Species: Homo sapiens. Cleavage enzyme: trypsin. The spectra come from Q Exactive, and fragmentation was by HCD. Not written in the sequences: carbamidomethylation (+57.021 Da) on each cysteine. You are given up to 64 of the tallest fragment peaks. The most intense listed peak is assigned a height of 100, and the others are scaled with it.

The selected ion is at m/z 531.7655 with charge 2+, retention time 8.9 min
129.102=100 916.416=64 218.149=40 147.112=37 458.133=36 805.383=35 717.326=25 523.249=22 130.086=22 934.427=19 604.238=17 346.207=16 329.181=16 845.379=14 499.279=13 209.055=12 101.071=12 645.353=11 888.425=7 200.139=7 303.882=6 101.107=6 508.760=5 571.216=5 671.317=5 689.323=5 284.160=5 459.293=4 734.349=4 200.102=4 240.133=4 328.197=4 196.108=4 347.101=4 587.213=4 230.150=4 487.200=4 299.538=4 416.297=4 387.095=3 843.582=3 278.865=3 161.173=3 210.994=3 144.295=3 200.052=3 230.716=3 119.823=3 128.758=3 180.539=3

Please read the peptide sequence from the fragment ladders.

The precursor ion (m/z 531.7655, charge 2+) has a neutral mass of 1061.516 Da.

y fragments, read from the C-terminus, starting with one water and one proton (19.018):
y1 147.112: +128.094 = K
y2 218.149: +71.037 = A
y3 346.207: +128.058 = Q
y4 459.293: +113.086 = L/I
y(n) 645.353: +186.060 = a gap that could be W, or A + D, or E + G
y(n) 805.383: +160.030 = C(+57.02)
y(n) 934.427: +129.044 = a mass that would fit E
Interval from the last y ion to the full peptide (MH+): 128.10 = K

b ions: N-terminus first, starting mass one proton (1.007):
b(n) 604.238: +603.231 = a gap, not read here
b(n) 717.326: +113.088 = L/I
b(n) 845.379: +128.053 = Q
b(n) 916.416: +71.037 = A
Gap between the last b ion and the whole peptide (MH+, less water): 128.10 = K

Result: K[129.044 Da]C[186.060 Da]LQAK, incomplete where a mass is shown. Mass does not tell L from I, so L stands for either.

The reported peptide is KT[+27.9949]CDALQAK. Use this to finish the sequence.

129.044 Da is T[+27.9949], whose residues add up to 129.043.
186.060 Da is DA, whose residues add up to 186.064.
Peptide mass: 1061.518 Da (calculated).

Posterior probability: 0.90
Peak labels: Imm-Q = 101.07, a(1) = 101.11, y(1)-H2O = 129.10, y(1)-NH3 = 130.09, y(1) = 147.11, int(QA) = 200.10, y(2)-H2O = 200.14, y(2) = 218.15, y(4)^2+ = 230.15, b(2)-H2O = 240.13, y(3)-H2O = 328.20, y(3)-NH3 = 329.18, y(3) = 346.21, int(CDA) = 347.10, y(4) = 459.29, p-NH3^2+ = 523.25, b(5)-NH3 = 587.21, b(5) = 604.24, y(6) = 645.35, a(6) = 689.32, b(6) = 717.33, y(7) = 805.38, b(7) = 845.38, a(8) = 888.43, b(8) = 916.42, y(8) = 934.43